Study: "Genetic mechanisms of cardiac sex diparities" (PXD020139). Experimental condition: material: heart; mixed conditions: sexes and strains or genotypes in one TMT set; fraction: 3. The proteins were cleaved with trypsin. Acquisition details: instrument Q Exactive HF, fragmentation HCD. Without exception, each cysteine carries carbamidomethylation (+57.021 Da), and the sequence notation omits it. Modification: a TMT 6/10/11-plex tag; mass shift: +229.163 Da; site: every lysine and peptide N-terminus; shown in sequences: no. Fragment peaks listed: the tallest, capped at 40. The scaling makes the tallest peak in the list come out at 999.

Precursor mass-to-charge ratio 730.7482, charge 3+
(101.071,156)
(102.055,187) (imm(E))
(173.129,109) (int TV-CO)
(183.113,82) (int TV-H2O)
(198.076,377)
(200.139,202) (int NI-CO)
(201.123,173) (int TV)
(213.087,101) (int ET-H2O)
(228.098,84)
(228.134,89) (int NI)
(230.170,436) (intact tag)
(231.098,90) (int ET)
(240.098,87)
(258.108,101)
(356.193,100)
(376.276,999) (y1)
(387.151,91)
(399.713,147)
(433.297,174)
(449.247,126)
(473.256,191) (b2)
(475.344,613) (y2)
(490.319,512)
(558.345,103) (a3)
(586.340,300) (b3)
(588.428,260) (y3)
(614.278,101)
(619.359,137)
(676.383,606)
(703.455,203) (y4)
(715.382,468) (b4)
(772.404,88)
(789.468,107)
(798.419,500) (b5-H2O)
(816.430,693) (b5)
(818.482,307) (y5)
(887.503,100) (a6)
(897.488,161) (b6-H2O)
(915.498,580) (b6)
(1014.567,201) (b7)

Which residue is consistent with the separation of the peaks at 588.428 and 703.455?
For a gap of 115.027, the match is aspartate (D), with residue mass 115.027.

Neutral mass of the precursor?
2189.223 Da, calculated as (m/z − 1.00728) × 3.

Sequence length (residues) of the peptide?
It has 16 residues.

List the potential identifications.
ENIETVVTGSLDDLVK
Confidence in the match: confident
Competing matches: n/a

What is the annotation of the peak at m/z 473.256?
You are looking at b2 at m/z 473.256, which corresponds to the first 2 residues (EN), charge 1+.

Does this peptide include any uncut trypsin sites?
No.

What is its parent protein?
Superkiller complex protein 8 (Skic8, Q9ERF3), residues 30 to 45.